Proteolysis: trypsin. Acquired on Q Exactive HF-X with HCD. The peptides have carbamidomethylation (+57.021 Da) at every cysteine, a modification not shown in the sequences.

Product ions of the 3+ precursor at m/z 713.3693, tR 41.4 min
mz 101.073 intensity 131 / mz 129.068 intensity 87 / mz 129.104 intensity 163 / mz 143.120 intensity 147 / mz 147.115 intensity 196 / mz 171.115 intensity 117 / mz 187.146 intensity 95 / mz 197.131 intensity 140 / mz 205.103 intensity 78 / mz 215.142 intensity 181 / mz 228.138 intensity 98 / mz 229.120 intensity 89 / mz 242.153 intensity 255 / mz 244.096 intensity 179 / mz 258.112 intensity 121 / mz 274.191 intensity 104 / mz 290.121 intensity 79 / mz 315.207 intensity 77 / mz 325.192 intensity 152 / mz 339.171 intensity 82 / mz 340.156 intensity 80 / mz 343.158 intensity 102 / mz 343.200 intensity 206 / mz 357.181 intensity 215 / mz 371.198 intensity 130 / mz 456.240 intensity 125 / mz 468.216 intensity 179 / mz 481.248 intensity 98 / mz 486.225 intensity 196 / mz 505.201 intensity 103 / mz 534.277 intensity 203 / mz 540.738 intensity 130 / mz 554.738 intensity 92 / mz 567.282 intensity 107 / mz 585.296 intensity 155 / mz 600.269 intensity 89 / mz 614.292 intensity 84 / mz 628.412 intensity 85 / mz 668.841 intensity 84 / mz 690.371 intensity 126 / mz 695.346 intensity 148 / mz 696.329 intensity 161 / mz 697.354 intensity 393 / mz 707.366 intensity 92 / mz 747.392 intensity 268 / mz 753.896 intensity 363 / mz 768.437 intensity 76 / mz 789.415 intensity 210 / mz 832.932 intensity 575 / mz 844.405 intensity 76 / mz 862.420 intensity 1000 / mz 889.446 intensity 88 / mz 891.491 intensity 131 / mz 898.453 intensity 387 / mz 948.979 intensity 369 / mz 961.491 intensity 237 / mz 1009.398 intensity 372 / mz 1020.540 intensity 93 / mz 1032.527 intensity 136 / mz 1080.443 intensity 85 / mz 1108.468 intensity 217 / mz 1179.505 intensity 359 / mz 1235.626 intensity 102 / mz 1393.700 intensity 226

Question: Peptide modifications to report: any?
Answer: No, none.

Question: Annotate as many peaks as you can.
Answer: [(147.115, "y1"), (891.491, "y8"), (1020.540, "y9"), (1235.626, "y11"), (668.841, "y12++"), (1393.700, "y13"), (697.354, "y13++"), (753.896, "y14++"), (789.415, "y15++"), (832.932, "y16++"), (898.453, "y17++"), (948.979, "y18++"), (129.068, "b2"), (242.153, "b3"), (343.200, "b4"), (129.104, "y1-H2O"), (889.446, "y17-H2O++"), (1032.527, "y20-NH3++"), (325.192, "b4-H2O"), (101.073, "a2"), (315.207, "a4"), (707.366, "prec-H2O+++"), (290.121, "int(MSA)")]

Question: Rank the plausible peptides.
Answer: GALTMSAIGTSQESADKETIK, probability 99%
Looks chimeric with: TDNPEHEDAVAVNGGVMEVR (3+, m/z 713.67): y2 274.191, y4 534.277, y6 690.371, y7 747.392, b9 1009.398, b10 1108.468, b11 1179.505